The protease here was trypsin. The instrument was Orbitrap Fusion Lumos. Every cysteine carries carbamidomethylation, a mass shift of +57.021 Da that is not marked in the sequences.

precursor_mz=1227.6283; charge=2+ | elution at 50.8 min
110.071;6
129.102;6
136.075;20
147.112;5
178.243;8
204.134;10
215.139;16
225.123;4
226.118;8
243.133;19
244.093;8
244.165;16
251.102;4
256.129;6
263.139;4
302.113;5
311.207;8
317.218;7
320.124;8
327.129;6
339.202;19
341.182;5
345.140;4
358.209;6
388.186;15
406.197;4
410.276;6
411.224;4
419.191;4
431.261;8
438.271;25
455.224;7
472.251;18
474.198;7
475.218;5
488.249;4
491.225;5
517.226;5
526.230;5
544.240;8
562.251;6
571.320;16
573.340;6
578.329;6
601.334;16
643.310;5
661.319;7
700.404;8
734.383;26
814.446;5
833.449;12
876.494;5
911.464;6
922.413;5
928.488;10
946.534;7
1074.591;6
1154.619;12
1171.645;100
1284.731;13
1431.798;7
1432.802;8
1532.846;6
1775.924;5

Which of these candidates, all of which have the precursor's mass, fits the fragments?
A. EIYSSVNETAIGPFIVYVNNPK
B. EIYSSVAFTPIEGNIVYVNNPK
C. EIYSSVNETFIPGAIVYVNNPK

(C)
b and y ions with a match: 14 for A, 11 for B and 17 for C.

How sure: confident
Fragment matches: 147.112 -> y1+ +K; 244.165 -> y2+ +P; 358.209 -> y3+ +N; 472.251 -> y4+ +N; 571.320 -> y5+ +V; 734.383 -> y6+ +Y; 833.449 -> y7+ +V; 946.534 -> y8+ +I; 1074.591 -> y10+ +GA; 1171.645 -> y11+ +P; 1284.731 -> y12+ +I; 1431.798 -> y13+ +F; 1532.846 -> y14+ +T; 1775.924 -> y16+ +NE; 243.133 -> b2+ +EI; 406.197 -> b3+ +Y; 922.413 -> b8+; 129.102 -> y1-H2O+; 341.182 -> y3-NH3+; 455.224 -> y4-NH3+; 1154.619 -> y11-NH3+; 225.123 -> b2-H2O+; 388.186 -> b3-H2O+; 475.218 -> b4-H2O+; 562.251 -> b5-H2O+; 661.319 -> b6-H2O+; 215.139 -> a2+; 226.118 -> PGA internal; 244.093 -> NE internal; 251.102 -> YS internal; 263.139 -> VY internal; 327.129 -> NET-H2O internal; 339.202 -> IPGA internal; 345.140 -> NET internal; 438.271 -> PGAIV internal; 491.225 -> YVNN internal; 601.334 -> PGAIVY internal; 136.075 -> imm Y; 1432.802 -> y13+ 13C